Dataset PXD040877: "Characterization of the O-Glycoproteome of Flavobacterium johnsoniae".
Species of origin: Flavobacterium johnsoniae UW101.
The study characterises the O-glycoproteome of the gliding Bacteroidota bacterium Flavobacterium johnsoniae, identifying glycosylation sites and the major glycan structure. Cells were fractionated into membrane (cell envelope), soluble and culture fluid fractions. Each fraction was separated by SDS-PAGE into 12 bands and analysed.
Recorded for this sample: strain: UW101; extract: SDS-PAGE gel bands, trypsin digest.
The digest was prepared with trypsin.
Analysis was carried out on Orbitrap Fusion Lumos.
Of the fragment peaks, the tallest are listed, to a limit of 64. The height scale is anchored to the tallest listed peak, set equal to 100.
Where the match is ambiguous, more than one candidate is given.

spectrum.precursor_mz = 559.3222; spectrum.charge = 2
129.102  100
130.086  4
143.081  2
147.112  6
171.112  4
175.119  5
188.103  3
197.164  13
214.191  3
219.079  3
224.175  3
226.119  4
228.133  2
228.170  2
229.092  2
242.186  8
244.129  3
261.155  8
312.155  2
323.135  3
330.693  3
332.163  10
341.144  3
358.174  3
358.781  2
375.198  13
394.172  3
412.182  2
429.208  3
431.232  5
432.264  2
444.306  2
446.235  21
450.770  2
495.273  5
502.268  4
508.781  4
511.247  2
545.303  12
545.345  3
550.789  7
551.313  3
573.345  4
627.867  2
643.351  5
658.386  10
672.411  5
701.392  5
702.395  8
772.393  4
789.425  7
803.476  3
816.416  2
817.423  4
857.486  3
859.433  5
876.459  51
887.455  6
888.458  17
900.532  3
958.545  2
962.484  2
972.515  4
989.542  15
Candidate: KISMLVANNK 99%
Mods: none
Molecular formula: C48H88N14O14S
Monoisotopic mass: 1116.6325 Da
Precursor error: -2.4 ppm
Bonds covered: 9 of 9
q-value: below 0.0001
From protein: Thioesterase (Fjoh_0193, A5FNJ3)
Protein's organism: Flavobacterium johnsoniae
Order taken from the database: none
Ion assignments: 129.102 is y1-H2O; 130.086 is y1-NH3; 147.112 is y1; 171.112 is internal-VA; 214.191 is a2; 219.079 is internal-SM; 224.175 is b2-H2O; 229.092 is internal-NN; 242.186 is b2; 244.129 is y2-NH3; 261.155 is y2; 332.163 is internal-ISM; 358.174 is y3-NH3; 375.198 is y3; 429.208 is y4-NH3; 431.232 is internal-SMLV; 446.235 is y4; 495.273 is y9^2; 545.303 is y5; 545.345 is a5; 573.345 is b5; 658.386 is y6; 672.411 is b6; 772.393 is y7-NH3; 789.425 is y7; 857.486 is b8; 859.433 is y8-NH3; 876.459 is y8; 972.515 is y9-NH3; 989.542 is y9